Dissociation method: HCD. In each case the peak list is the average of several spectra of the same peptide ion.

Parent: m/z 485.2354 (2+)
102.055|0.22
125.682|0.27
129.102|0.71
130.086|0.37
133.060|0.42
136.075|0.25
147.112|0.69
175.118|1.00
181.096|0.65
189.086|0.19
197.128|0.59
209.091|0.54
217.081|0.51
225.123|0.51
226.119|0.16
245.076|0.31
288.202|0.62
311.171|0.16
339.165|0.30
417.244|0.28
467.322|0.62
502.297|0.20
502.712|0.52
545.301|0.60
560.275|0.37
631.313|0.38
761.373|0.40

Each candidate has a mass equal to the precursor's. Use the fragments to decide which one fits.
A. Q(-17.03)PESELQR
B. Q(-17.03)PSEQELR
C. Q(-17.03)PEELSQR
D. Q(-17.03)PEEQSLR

B, namely Q(-17.03)PSEQELR. Tally of matched b and y ions: 4 for A, 6 for B, 3 for C and 4 for D.

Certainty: firm
Fragment ions: imm(E) (102.055) | y1 (175.118) | a2 (181.096) | b2 (209.091) | y2 (288.202) | y3 (417.244) | y4 (545.301) | y6 (761.373)